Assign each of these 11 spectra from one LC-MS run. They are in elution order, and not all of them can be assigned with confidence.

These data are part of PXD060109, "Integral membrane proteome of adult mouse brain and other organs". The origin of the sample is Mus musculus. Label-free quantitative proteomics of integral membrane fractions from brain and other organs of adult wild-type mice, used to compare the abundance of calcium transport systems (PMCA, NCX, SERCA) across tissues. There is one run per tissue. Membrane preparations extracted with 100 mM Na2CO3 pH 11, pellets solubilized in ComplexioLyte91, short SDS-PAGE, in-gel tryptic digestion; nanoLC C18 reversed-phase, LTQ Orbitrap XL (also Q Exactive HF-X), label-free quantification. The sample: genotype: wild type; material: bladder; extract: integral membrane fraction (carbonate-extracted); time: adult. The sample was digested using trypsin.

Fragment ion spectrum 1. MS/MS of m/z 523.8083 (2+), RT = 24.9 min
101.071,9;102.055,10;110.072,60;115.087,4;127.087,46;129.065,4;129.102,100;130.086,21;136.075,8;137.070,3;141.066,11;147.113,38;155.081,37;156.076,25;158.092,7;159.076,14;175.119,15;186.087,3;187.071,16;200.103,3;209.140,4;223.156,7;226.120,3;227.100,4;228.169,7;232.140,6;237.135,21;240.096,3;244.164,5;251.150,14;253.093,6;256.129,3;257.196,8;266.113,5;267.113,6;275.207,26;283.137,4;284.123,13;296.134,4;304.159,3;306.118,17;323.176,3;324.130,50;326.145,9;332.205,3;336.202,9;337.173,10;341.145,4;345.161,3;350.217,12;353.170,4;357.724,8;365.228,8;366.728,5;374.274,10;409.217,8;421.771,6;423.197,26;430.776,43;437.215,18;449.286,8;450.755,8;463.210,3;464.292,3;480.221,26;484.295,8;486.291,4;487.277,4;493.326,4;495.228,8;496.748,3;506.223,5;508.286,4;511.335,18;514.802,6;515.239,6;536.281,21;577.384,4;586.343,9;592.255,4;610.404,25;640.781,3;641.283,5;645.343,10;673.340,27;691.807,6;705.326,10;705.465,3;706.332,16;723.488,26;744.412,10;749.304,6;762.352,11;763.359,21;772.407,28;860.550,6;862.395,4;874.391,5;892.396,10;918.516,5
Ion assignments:
  147.11 y1 +K
  275.21 y2 +K
  374.27 y3 +V
  511.34 y4 +H
  610.40 y5 +V
  723.49 y6 +L
  860.55 y7 +H
  430.78 y7²⁺
  187.07 b2 +GE
  324.13 b3 +H
  437.22 b4 +L
  536.28 b5 +V
  673.34 b6 +H
  337.17 b6²⁺
  772.41 b7 +V
  450.76 b8²⁺ +K
  129.10 y1-H2O
  130.09 y1-NH3
  257.20 y2-H2O
  493.33 y4-H2O
  486.29 y8-H2O²⁺
  306.12 b3-H2O
  159.08 a2
  296.13 a3
  409.22 a4
  508.29 a5
  645.34 a6
  744.41 a7
  514.80 parent-H2O²⁺
  209.14 internal VH-CO
  223.16 internal HL-CO
  228.17 internal VK
  237.14 internal VH
  251.15 internal HL
  336.20 internal VHV
  350.22 internal HLV
  365.23 internal HVK
  449.29 internal LVHV
  487.28 internal HLVH
  102.06 E immonium
  110.07 H immonium
Putative IDs:
#1 GEHLVHVKK, confident

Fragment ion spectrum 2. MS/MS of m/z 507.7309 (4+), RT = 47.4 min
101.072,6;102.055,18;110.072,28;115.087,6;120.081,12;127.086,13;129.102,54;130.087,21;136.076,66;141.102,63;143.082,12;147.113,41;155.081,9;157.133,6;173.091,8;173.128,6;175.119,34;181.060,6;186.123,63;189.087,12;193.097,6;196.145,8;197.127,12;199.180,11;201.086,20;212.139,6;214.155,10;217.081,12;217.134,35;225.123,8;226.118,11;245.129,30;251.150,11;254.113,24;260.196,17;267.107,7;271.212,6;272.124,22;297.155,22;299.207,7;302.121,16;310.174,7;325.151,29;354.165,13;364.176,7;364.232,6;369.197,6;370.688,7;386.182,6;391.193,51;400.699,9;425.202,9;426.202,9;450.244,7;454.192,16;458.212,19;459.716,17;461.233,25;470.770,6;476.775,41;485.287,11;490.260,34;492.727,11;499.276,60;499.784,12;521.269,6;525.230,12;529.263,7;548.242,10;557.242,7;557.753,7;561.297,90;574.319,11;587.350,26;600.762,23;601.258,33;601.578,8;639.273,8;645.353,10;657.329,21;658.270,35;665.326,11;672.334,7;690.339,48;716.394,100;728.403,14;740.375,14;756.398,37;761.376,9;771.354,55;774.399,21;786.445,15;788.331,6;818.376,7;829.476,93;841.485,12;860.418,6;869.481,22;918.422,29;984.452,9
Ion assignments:
  147.11 y1 +K
  310.17 y2 +Y
  740.38 y5 +C(+57.02)K(+14.02)Q
  370.69 y5²⁺
  984.45 y7 +DE
  492.73 y7²⁺
  557.24 y8²⁺ +E
  600.76 y9²⁺ +S
  601.26 y14³⁺
  364.23 b3 +IIH
  665.33 b6 +EDG
  458.21 b8²⁺ +YS
  129.10 y1-H2O
  130.09 y1-NH3
  426.20 y6-H2O²⁺
  548.24 y8-H2O²⁺
  199.18 a2
  101.07 Q immonium
  102.06 E immonium
  110.07 H immonium
  136.08 Y immonium
Putative IDs:
#1 IIHEDGYSEDEC(+57.02)K(+14.02)QYK, leaning

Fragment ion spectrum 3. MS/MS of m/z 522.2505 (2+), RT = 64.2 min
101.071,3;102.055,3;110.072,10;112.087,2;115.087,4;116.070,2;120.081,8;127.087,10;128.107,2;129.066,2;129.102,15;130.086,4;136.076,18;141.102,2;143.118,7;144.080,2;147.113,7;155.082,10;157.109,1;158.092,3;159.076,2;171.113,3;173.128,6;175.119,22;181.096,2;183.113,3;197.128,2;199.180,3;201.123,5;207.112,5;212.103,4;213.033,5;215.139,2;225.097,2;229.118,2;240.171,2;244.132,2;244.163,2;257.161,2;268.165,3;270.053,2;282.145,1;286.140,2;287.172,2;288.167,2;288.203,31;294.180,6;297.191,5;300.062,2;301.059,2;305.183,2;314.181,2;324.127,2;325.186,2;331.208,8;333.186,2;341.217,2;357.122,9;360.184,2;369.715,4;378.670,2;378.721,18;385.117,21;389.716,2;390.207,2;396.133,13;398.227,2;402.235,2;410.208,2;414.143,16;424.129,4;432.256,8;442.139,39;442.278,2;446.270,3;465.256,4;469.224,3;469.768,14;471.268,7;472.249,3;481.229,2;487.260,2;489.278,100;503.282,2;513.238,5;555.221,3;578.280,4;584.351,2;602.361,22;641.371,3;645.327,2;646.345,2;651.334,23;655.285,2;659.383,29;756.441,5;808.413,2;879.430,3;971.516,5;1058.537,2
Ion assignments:
  175.12 y1 +R
  331.21 y3 +GV
  432.26 y4 +T
  489.28 y5 +G
  602.36 y6 +L
  659.38 y7 +G
  756.44 y8 +P
  378.72 y8²⁺
  385.12 b4
  442.14 b5 +G
  555.22 b6 +L
  157.11 y1-H2O
  158.09 y1-NH3
  257.16 y2-NH3
  314.18 y3-NH3
  471.27 y5-H2O
  472.25 y5-NH3
  584.35 y6-H2O
  641.37 y7-H2O
  369.72 y8-H2O²⁺
  398.23 y9-H2O²⁺
  213.03 b2-H2O
  270.05 b3-H2O
  424.13 b5-H2O
  357.12 a4
  414.14 a5
  127.09 internal GP-CO
  143.12 internal GL-CO
  155.08 internal GP
  159.08 internal GT
  171.11 internal GL
  212.10 internal GPG
  268.17 internal PGL
  325.19 internal GPGL
  112.09 R-NH3 immonium
Putative IDs:
#1 C(+39.99)SGPGLGTGVR, leaning

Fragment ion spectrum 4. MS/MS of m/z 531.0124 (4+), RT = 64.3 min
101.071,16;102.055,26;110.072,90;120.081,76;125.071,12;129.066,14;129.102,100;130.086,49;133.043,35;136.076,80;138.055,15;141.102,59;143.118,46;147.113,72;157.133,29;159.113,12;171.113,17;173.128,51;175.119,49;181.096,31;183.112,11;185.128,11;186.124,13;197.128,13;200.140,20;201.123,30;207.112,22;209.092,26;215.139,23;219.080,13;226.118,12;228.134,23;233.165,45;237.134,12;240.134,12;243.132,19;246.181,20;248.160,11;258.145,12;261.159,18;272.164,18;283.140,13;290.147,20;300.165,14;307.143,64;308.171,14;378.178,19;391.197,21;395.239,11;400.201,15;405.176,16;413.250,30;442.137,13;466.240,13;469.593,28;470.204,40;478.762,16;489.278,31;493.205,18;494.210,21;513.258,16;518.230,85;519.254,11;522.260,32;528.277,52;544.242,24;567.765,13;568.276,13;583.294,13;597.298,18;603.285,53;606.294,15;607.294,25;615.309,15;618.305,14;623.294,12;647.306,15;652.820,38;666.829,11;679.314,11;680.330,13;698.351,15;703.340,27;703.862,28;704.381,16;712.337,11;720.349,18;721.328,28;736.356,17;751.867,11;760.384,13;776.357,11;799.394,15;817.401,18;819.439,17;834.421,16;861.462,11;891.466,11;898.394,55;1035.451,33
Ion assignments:
  147.11 y1 +K
  307.14 y2 +C(+57.02)
  470.20 y3 +Y
  583.29 y4 +I
  712.34 y5 +E
  898.39 y7 +GE
  1035.45 y8 +H
  518.23 y8²⁺
  567.77 y9²⁺ +V
  603.29 y10²⁺ +A
  652.82 y11²⁺ +V
  703.34 y12²⁺ +T
  186.12 b1 +(+57.02)-K
  300.17 b2 +N
  413.25 b3 +L
  528.28 b4 +D
  615.31 b5 +S
  817.40 b7 +TT
  129.10 y1-H2O
  130.09 y1-NH3
  283.14 b2-NH3
  395.24 b3-H2O
  597.30 b5-H2O
  698.35 b6-H2O
  799.39 b7-H2O
  400.20 b7-H2O²⁺
  308.17 internal AVH
  102.06 E immonium
  110.07 H immonium
  133.04 C(cam) immonium
  136.08 Y immonium
Putative IDs:
#1 (+57.02)-KNLDSTTVAVHGEEIYC(+57.02)K, tentative
#2 K(+57.02)NLDSTTVAVHGEEIYC(+57.02)K, doubtful

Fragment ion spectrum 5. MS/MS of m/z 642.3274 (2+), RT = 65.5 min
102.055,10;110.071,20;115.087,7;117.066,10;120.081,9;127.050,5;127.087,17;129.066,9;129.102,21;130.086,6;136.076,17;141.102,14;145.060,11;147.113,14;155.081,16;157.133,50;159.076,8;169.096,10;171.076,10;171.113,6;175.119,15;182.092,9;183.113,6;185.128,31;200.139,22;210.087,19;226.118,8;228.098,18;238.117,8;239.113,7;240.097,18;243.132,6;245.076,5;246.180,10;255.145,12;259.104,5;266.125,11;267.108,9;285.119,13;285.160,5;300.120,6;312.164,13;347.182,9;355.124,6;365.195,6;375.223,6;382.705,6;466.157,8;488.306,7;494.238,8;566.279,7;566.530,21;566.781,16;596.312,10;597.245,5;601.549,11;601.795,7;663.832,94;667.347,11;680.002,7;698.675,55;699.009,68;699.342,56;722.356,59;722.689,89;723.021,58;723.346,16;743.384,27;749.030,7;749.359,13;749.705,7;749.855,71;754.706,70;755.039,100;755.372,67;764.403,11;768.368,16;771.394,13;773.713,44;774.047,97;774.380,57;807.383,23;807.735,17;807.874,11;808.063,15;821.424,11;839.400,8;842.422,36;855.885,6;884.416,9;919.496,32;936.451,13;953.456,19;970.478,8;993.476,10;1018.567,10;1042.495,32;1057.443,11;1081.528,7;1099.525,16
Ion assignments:
  147.11 y1 +K
  246.18 y2 +V
  375.22 y3 +E
  488.31 y4 +L
  771.39 y7 +N(-17.03)GE
  842.42 y8 +A
  970.48 y9 +Q
  1099.53 y10 +E
  185.13 b2 +AL
  129.10 y1-H2O
  130.09 y1-NH3
  953.46 y9-NH3
  157.13 a2
  102.06 E immonium
Putative IDs:
#1 ALEQAN(-17.03)GELEVK, tentative

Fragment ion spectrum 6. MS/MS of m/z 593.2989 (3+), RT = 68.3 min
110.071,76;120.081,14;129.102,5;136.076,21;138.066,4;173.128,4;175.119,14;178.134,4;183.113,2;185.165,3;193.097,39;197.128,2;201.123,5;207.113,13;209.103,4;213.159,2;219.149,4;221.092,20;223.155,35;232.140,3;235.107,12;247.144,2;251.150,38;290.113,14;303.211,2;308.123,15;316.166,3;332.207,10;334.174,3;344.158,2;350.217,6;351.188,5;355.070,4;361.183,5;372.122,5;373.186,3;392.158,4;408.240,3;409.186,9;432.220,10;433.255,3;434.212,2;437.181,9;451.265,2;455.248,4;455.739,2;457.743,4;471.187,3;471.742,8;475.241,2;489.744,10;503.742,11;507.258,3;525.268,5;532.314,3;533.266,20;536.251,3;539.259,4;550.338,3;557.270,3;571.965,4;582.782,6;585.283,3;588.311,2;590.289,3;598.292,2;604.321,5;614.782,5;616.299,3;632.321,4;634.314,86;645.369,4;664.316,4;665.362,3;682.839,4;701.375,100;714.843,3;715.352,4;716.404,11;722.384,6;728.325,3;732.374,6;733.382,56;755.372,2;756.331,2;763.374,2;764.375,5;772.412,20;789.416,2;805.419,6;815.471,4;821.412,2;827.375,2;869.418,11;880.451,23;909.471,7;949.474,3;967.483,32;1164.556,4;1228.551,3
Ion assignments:
  175.12 y1 +R
  434.21 y3 +C(+57.02)V
  604.32 y5 +GL
  701.38 y6 +P
  351.19 y6²⁺
  772.41 y7 +A
  909.47 y8 +H
  557.27 y10²⁺ +GM(+15.99)
  1228.55 y11 +N(+0.98)
  614.78 y11²⁺
  664.32 y12²⁺ +V
  714.84 y13²⁺ +T
  764.38 y14²⁺ +V
  251.15 b2 +HL
  350.22 b3 +V
  451.27 b4 +T
  550.34 b5 +V
  665.36 b6 +N(+0.98)
  722.38 b7 +G
  869.42 b8 +M(+15.99)
  503.74 b9²⁺ +H
  539.26 b10²⁺ +A
  616.30 b12²⁺ +PG
  209.10 y3-NH3²⁺
  525.27 y10-CH4SO²⁺
  1164.56 y11-CH4SO
  582.78 y11-CH4SO²⁺
  632.32 y12-CH4SO²⁺
  682.84 y13-CH4SO²⁺
  732.37 y14-CH4SO²⁺
  332.21 b3-H2O
  433.26 b4-H2O
  805.42 b8-CH4SO
  223.16 a2
  571.97 parent-CH4SO³⁺
  173.13 internal VT-CO
  183.11 internal VT-H2O
  185.17 internal LV-CO
  201.12 internal VT
  213.16 internal LV
  110.07 H immonium
Putative IDs:
#1 HLVTVN(+0.98)GM(+15.99)HAPGLC(+57.02)VR, confident

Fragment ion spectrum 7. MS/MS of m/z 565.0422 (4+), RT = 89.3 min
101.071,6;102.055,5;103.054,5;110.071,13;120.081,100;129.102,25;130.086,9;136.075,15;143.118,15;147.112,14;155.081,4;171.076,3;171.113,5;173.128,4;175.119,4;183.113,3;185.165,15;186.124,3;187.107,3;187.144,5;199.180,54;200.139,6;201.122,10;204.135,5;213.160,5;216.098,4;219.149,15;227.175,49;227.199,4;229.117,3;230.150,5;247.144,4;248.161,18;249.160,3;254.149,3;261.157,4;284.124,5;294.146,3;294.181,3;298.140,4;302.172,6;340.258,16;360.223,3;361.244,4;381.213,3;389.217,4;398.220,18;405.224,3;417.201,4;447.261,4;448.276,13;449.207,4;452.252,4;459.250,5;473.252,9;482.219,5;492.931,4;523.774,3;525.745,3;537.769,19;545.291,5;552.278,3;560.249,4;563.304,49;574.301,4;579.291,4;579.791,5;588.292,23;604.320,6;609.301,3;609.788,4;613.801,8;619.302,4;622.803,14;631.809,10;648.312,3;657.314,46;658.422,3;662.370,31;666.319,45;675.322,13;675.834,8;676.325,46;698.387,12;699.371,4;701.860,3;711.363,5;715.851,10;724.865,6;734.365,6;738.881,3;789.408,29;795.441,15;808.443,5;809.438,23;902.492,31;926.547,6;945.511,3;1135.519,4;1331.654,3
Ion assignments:
  147.11 y1 +K
  248.16 y2 +T
  361.24 y3 +L
  448.28 y4 +S
  563.30 y5 +D
  662.37 y6 +V
  809.44 y7 +F
  405.22 y7²⁺
  213.16 b2 +LV
  473.25 b8²⁺
  537.77 b9²⁺ +E
  588.29 b10²⁺ +T
  631.81 b11²⁺ +S
  675.32 b12²⁺ +S
  724.87 b13²⁺ +V
  129.10 y1-H2O
  130.09 y1-NH3
  230.15 y2-H2O
  545.29 y5-H2O
  579.29 b10-H2O²⁺
  622.80 b11-H2O²⁺
  666.32 b12-H2O²⁺
  715.85 b13-H2O²⁺
  185.17 a2
  173.13 internal SL-CO
  183.11 internal SL-H2O
  187.11 internal VS
  201.12 internal SL
  219.15 internal VF-CO
  247.14 internal VF
  302.17 internal SLT
  417.20 internal DSLT
  102.06 E immonium
  110.07 H immonium
  120.08 F immonium
  579.79 b10-H2O²⁺ 13C
Putative IDs:
#1 LVSNH(+57.02)SLHETSSVFVDSLTK, tentative
#2 LVSNHSLH(+57.02)ETSSVFVDSLTK, doubtful
#3 (+57.02)-LVSNHSLHETSSVFVDSLTK, doubtful

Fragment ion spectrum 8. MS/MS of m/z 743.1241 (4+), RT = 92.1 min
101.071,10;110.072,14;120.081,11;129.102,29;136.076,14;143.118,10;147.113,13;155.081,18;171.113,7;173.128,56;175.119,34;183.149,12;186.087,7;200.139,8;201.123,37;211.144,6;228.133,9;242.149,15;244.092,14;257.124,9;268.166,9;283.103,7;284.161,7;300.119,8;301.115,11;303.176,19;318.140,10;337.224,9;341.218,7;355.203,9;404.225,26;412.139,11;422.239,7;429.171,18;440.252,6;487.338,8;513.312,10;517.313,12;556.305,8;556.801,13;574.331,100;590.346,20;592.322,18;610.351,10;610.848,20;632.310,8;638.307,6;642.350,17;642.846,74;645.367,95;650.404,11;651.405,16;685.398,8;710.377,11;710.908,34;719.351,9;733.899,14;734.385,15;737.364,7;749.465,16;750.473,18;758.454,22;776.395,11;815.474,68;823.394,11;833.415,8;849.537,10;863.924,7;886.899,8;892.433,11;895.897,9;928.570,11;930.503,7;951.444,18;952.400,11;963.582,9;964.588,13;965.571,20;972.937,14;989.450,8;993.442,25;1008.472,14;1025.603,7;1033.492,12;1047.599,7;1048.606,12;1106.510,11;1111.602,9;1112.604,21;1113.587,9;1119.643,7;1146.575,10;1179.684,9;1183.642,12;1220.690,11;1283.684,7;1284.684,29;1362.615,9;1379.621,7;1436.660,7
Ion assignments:
  175.12 y1 +R
  303.18 y3 +GA
  404.23 y4 +T
  517.31 y5 +L
  574.33 y6 +G
  645.37 y7 +A
  758.45 y8 +I
  815.47 y9 +G
  928.57 y10 +L
  1025.60 y11 +P
  513.31 y11²⁺
  1179.68 y13 +PG
  590.35 y13²⁺
  244.09 b3 +GDA
  301.12 b4 +G
  429.17 b5 +Q
  1379.62 b15
  1436.66 b16 +G
  895.90 b20²⁺
  972.94 b22²⁺ +PG
  1106.51 b25²⁺ +PLG
  710.38 y16-NH3²⁺
  1112.60 y25-H2O²⁺
  283.10 b4-H2O
  412.14 b5-NH3
  993.44 b11-NH3
  1362.62 b15-NH3
  886.90 b20-H2O²⁺
  242.15 internal GIA
  257.12 internal AGQ
  268.17 internal GPL
  300.12 internal P(+15.99)GE
  422.24 internal PGPLG
  101.07 Q immonium
Putative IDs:
#1 GDAGQP(+15.99)GEKGPP(+15.99)GAQGPP(+15.99)GSPGPLGIAGLTGAR, tentative
#2 GDAGQP(+15.99)GEKGPP(+15.99)GAQGP(+15.99)PGSPGPLGIAGLTGAR, doubtful

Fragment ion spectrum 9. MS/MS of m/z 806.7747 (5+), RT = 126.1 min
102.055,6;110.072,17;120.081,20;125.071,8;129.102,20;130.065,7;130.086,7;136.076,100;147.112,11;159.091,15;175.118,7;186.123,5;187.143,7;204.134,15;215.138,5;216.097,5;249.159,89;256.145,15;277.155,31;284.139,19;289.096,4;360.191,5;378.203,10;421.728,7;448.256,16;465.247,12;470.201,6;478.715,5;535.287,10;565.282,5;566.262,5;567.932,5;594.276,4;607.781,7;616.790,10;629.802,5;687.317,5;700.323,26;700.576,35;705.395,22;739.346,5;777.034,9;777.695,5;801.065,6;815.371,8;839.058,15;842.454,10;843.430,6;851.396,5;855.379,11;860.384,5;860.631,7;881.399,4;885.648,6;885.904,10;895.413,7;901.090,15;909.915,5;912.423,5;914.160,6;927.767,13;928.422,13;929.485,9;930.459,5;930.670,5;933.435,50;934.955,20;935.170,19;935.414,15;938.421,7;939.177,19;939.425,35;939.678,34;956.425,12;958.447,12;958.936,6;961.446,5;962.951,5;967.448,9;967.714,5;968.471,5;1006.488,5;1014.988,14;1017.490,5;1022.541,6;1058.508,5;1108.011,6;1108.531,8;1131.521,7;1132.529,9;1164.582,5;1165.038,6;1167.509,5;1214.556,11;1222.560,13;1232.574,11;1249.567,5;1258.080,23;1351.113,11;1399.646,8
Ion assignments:
  147.11 y1 +K
  204.13 y2 +G
  448.26 y4 +PF
  535.29 y5 +S
  705.40 y7 +GL
  842.45 y8 +H
  421.73 y8²⁺
  929.49 y9 +S
  465.25 y9²⁺
  1058.51 y10 +E
  565.28 y11²⁺ +A
  629.80 y12²⁺ +E
  687.32 y13²⁺ +D
  567.93 y16³⁺ +RGD
  958.45 y18²⁺ +VD
  1014.99 y19²⁺ +L
  1108.01 y20²⁺ +W
  777.03 y21³⁺ +N
  1222.56 y22²⁺ +D
  815.37 y22³⁺
  1258.08 y23²⁺ +A
  839.06 y23³⁺
  1351.11 y24²⁺ +W
  901.09 y24³⁺
  1399.65 y25²⁺ +P
  933.44 y25³⁺
  277.16 b2 +YL
  378.20 b3 +T
  843.43 b7
  1017.49 b8 +C(+71.04)
  1131.52 b9 +N
  566.26 b9²⁺
  1232.57 b10 +T
  616.79 b10²⁺
  851.40 b14²⁺
  1165.04 b19²⁺
  129.10 y1-H2O
  130.09 y1-NH3
  186.12 y2-H2O
  1006.49 y19-NH3²⁺
  1249.57 y23-NH3²⁺
  360.19 b3-H2O
  1214.56 b10-H2O
  607.78 b10-H2O²⁺
  249.16 a2
  187.14 internal LT-CO
  215.14 internal LT
  216.10 internal NT
  256.15 internal PW-CO
  284.14 internal PW
  289.10 internal NC(+71.04)
  470.20 internal PWAD
  102.06 E immonium
  110.07 H immonium
  120.08 F immonium
  136.08 Y immonium
  159.09 W immonium
  1132.53 b9 13C
Putative IDs:
#1 YLTLTHNC(+71.04)NTPWADNWLVDRGDDEAESHGLSPFGK, fairly confident

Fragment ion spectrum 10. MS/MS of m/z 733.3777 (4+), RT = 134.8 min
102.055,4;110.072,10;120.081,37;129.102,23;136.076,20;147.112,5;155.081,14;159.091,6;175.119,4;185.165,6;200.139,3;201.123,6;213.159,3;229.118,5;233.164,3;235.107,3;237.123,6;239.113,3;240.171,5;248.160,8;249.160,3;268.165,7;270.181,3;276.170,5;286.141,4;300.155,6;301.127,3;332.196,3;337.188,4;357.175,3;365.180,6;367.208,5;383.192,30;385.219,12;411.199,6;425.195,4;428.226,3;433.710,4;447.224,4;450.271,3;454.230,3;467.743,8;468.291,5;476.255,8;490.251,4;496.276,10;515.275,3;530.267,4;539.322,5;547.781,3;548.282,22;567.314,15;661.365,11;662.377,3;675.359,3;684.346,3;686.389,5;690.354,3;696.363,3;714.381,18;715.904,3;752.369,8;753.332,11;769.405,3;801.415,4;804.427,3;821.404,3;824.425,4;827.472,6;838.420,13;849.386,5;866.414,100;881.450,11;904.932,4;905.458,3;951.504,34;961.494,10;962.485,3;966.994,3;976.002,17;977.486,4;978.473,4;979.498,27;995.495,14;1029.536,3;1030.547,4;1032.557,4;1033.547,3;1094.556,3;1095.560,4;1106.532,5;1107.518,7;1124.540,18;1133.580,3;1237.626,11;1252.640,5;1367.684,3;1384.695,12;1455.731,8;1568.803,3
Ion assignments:
  147.11 y1 +K
  248.16 y2 +T
  385.22 y3 +H
  661.37 y5 +IY
  824.43 y6 +Y
  881.45 y7 +G
  995.50 y8 +N
  1124.54 y9 +E
  1237.63 y10 +I
  1384.70 y11 +F
  1455.73 y12 +A
  1568.80 y13 +L
  976.00 y17²⁺
  1032.56 y18²⁺ +I
  548.28 b4
  752.37 b6 +FG
  866.41 b7 +N
  433.71 b7²⁺
  979.50 b8 +I
  490.25 b8²⁺
  1133.58 b10 +PG
  129.10 y1-H2O
  367.21 y3-H2O
  977.49 y8-H2O
  978.47 y8-NH3
  1106.53 y9-H2O
  1107.52 y9-NH3
  684.35 y11-NH3²⁺
  966.99 y17-H2O²⁺
  530.27 b4-H2O
  849.39 b7-NH3
  425.20 b7-NH3²⁺
  961.49 b8-H2O
  962.49 b8-NH3
  838.42 b15-NH3²⁺
  249.16 a2
  951.50 a8
  155.08 internal PG
  201.12 internal ID-CO
  229.12 internal ID
  239.11 internal HT
  268.17 internal IPG
  286.14 internal GID
  300.16 internal DLA
  301.13 internal YH
  332.20 internal LAF
  357.18 internal IEN
  383.19 internal PGID
  447.22 internal DLAF
  496.28 internal PGIDL
  567.31 internal PGIDLA
  102.06 E immonium
  110.07 H immonium
  120.08 F immonium
  136.08 Y immonium
Putative IDs:
#1 IYRDFGNIPGIDLAFIENGYIYHTK via the M+1 peak, confident

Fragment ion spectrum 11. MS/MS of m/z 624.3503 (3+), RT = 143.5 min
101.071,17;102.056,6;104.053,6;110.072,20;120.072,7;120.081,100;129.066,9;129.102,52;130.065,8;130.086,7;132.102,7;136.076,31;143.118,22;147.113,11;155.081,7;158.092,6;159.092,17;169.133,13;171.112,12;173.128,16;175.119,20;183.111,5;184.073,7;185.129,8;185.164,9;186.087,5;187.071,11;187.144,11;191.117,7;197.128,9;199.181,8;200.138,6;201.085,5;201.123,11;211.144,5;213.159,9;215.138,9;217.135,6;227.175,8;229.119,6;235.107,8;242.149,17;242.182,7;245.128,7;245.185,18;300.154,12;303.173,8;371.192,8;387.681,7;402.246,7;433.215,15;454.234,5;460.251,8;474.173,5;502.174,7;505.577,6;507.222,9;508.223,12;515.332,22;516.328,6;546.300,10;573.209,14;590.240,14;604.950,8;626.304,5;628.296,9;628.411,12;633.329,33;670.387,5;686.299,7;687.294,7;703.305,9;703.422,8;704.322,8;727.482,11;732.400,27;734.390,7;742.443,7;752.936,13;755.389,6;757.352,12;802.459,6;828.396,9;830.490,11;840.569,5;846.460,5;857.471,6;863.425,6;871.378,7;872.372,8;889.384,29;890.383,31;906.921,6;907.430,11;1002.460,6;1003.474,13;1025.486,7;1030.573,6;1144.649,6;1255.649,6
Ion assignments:
  175.12 y1 +R
  303.17 y3 +AG
  402.25 y4 +V
  515.33 y5 +L
  628.41 y6 +L
  727.48 y7 +V
  840.57 y8 +L
  171.11 b1 +(+57.02)-I
  300.15 b2 +E
  628.30 b5 +DNV
  158.09 y1-NH3
  143.12 a1
  101.07 Q immonium
  102.06 E immonium
  120.08 F immonium
Putative IDs:
#1 (+57.02)-IEDNVQQFLVLLVAGR, leaning
#2 IE(+57.02)DNVQQFLVLLVAGR, doubtful